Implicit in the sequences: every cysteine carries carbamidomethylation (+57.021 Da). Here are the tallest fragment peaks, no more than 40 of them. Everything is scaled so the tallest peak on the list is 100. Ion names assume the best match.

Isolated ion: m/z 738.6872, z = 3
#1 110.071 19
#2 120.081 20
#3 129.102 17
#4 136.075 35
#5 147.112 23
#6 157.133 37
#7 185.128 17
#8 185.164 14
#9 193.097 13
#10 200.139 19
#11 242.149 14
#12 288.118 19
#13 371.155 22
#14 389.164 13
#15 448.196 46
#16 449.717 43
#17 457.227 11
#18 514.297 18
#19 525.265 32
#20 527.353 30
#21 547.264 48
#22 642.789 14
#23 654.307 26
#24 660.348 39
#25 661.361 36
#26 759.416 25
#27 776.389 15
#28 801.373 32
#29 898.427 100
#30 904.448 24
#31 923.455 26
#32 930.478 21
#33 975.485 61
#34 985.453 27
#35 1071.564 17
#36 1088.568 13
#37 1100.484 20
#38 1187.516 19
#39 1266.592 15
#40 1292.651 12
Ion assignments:
y1: 147.112
y5: 525.265
y6: 654.307
y7: 801.373
y8: 898.427
y8^2+: 449.717
y9: 985.453
y10: 1100.484
y11: 1187.516
y12^2+: 642.789
b3: 448.196
b4: 547.264
b5: 660.348
b6: 759.416
b8: 930.478
y1-18: 129.102
b8-17^2+: 457.227
H immonium: 110.071
F immonium: 120.081
Y immonium: 136.075
Proposed sequence: YFHVIVNGPSDSPFEGGTYK
Est. probability: 99%
Modifications: none | Mass error: -1.4 ppm | Bonds covered: 13 of 19 | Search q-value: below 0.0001 | Neutral mass: 2213.040 Da | Order taken from the database: Y1-H3, N7-G8, G16-Y19

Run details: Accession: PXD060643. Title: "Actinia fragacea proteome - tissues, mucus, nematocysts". Biological source: Actinia fragacea. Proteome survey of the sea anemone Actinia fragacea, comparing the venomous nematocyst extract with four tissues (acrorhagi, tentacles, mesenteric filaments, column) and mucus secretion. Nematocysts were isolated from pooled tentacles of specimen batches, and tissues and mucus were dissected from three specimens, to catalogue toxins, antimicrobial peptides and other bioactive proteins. Recorded for this sample: material: nematocysts; extract: SDT buffer protein extract, trypsin digest. enzyme=trypsin. Instrument | Q Exactive HF.